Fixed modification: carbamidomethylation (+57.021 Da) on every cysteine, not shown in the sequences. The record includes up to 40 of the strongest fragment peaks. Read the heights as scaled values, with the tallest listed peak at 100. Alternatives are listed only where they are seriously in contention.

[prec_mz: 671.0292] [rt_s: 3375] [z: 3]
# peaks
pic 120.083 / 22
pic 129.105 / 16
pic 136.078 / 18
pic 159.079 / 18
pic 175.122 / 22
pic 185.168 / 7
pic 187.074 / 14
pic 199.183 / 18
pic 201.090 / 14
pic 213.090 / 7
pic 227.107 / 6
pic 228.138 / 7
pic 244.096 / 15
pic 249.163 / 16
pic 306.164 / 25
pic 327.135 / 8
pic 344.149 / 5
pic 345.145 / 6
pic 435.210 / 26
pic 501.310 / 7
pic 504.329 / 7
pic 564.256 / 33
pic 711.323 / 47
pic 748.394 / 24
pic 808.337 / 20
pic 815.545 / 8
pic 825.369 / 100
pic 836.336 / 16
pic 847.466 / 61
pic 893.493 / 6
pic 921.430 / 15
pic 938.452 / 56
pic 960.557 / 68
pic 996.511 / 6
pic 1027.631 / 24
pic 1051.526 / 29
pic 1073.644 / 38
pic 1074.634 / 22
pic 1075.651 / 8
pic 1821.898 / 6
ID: KYLVEDVLLLNFEEMR (99%)
Mods: none
Molecular formula: C92H147N21O27S
Bond coverage: 11 of 15
Precursor neutral mass: 2010.066 Da
Residues whose order the peaks leave open: K1-V4, E5-D6
What each peak is: 175.122 -> y1, 306.164 -> y2, 435.210 -> y3, 564.256 -> y4, 711.323 -> y5, 825.369 -> y6, 938.452 -> y7, 1051.526 -> y8, 504.329 -> b4, 748.394 -> b6, 847.466 -> b7, 960.557 -> b8, 1073.644 -> b9, 808.337 -> y6-NH3, 921.430 -> y7-NH3, 228.138 -> int(LN), 344.149 -> int(VED), 120.083 -> imm. F, 136.078 -> imm. Y

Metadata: The sample was obtained from Homo sapiens. Fragmentation was done with HCD.